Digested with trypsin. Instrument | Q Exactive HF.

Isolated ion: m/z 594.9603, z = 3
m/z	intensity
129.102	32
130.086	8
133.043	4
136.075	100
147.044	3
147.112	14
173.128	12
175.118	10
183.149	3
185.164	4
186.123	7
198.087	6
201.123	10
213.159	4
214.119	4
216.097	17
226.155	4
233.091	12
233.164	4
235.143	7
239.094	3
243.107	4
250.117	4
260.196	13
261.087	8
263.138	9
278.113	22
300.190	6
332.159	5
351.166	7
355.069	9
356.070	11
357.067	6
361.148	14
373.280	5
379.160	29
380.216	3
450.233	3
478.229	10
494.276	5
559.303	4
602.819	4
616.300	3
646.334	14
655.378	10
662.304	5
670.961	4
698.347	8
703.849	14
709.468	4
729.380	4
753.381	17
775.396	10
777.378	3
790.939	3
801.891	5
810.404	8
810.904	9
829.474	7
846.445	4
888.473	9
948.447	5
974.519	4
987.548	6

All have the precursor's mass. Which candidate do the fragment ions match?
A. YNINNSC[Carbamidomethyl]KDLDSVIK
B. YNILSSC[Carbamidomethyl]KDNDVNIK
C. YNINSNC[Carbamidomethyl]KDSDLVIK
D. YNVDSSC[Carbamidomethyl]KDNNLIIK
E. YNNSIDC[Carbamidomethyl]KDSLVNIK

YNVDSSC[Carbamidomethyl]KDNNLIIK, candidate D.

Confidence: confident, 99%
What each peak is: y1-H2O = 129.102 | y1-NH3 = 130.086 | immonium C(cam) = 133.043 | immonium Y = 136.075 | y1 = 147.112 | int(NV-CO) = 186.123 | int(NV) = 214.119 | a2 = 250.117 | y2 = 260.196 | b2-NH3 = 261.087 | b2 = 278.113 | y3 = 373.280 | y9²⁺ = 559.303 | y10²⁺ = 602.819 | y11²⁺ = 646.334 | y12²⁺ = 703.849 | y13²⁺ = 753.381 | y14-NH3²⁺ = 801.891 | y14²⁺ = 810.404 | y14²⁺ isotope = 810.904 | y7 = 829.474